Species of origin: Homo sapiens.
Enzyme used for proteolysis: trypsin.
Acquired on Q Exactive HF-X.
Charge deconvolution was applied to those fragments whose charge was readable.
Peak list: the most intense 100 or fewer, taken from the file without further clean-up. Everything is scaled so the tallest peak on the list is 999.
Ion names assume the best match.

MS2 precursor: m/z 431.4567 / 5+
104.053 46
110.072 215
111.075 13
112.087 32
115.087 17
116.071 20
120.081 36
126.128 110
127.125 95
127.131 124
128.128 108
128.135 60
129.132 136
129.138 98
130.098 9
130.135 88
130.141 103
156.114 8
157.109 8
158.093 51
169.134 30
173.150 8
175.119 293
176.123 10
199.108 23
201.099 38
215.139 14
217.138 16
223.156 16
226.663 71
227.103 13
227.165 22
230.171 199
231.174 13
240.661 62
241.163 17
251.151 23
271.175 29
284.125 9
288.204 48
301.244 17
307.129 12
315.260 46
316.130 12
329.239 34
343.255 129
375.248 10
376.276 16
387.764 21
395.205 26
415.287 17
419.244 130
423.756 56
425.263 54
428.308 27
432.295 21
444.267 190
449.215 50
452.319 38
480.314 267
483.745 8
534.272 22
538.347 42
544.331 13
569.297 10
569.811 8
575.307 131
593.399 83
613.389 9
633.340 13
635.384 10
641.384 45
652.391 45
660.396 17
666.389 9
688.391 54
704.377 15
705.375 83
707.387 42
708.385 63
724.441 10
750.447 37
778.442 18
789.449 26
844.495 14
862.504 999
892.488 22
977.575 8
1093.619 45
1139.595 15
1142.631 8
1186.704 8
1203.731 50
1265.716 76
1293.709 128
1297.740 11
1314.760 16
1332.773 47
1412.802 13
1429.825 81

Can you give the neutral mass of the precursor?
Subtract 1.00728 from the m/z and multiply the result by 5: 2152.247 Da.

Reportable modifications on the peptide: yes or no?
Yes. Mods: a TMT 6/10/11-plex tag on the N-terminus and a TMT 6/10/11-plex tag on K8.

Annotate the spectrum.
- 175.119: y1
- 288.204: y2
- 425.263: y3
- 538.347: y4
- 652.391: y5
- 789.449: y6
- 1203.731: y8
- 1332.773: y9
- 1429.825: y10
- 343.255: b1
- 480.314: b2
- 240.661: b2^2
- 593.399: b3
- 724.441: b4
- 157.109: y1-H2O
- 158.093: y1-NH3
- 271.175: y2-NH3
- 1186.704: y8-NH3
- 1314.760: y9-H2O
- 1412.802: y10-NH3
- 315.260: a1
- 452.319: a2
- 284.125: internal PEG
- 544.331: internal EGK[TMT6plex]
- 641.384: internal PEGK[TMT6plex]
- 666.389: internal GK[TMT6plex]HN
- 778.442: internal PEGK[TMT6plex]H
- 892.488: internal PEGK[TMT6plex]HN
- 104.053: imm. M
- 110.072: imm. H
- 112.087: imm. R-NH3
- 230.171: cleaved tag
- 126.128: tag reporter
- 127.125: tag reporter
- 127.131: tag reporter
- 128.128: tag reporter
- 128.135: tag reporter
- 129.132: tag reporter
- 129.138: tag reporter
- 130.135: tag reporter
- 130.141: tag reporter
- 111.075: imm. H+i
- 176.123: y1+i
- 231.174: cleaved tag+i
- 241.163: b2^2+i

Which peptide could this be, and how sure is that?
- [TMT6plex]-LHLMPEGK[TMT6plex]HNLHLR (0.99)

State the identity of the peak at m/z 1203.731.
You are looking at y8 at m/z 1203.731, which corresponds to the last 8 residues (GKHNLHLR), charge 1+.

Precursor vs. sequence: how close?
Computed m/z 431.4564, giving +0.6 ppm error.